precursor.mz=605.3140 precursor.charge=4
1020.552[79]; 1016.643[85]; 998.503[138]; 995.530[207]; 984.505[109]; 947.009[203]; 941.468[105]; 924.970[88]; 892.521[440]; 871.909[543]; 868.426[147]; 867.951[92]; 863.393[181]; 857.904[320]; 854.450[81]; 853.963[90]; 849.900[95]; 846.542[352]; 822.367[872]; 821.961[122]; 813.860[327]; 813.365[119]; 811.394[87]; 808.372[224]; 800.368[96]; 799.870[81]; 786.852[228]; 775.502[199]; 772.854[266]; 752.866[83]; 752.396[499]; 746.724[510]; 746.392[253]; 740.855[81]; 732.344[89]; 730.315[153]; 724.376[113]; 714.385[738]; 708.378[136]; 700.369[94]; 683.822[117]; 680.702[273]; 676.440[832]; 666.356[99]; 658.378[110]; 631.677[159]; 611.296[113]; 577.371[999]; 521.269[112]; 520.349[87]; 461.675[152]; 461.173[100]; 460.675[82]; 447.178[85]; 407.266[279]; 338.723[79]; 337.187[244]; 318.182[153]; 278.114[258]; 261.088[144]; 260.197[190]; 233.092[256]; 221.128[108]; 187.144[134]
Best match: YNTFGEALKQPDGIAVVGIFLK and a calcium ion in place of two protons (+37.947 Da), position not fixed by the fragments (90%)
From protein: Carbonic anhydrase 3 (Ca3, P16015)
Protein positions: 127-148
Annotated peaks:
m/z 260.20: y2 +LK
m/z 407.27: y3 +F
m/z 520.35: y4 +I
m/z 577.37: y5 +G
m/z 676.44: y6 +V
m/z 338.72: y6++
m/z 775.50: y7 +V
m/z 846.54: y8 +A
m/z 1016.64: y10 +GI
m/z 947.01: y18++
m/z 631.68: y18+++
m/z 1020.55: y19++ +F
m/z 680.70: y19+++
m/z 714.39: y20+++ +T
m/z 752.40: y21+++ +N
m/z 278.11: b2 +YN
m/z 730.32: b13++
m/z 786.85: b14++ +I
m/z 822.37: b15++ +A
m/z 871.91: b16++ +V
m/z 261.09: b2-NH3
m/z 813.37: b15-H2O++
m/z 813.86: b15-NH3++
m/z 863.39: b16-NH3++
m/z 318.18: int GIF

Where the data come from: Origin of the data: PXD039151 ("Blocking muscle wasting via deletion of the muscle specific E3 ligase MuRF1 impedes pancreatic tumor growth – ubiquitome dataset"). The origin of the sample is Mus musculus. Recorded for this sample: material: tibialis anterior muscle (pooled); extract: diGly (K-ε-GG) ubiquitin remnant peptide enrichment. The proteins had been digested by trypsin. Instrument and fragmentation method: Orbitrap Fusion Lumos, HCD.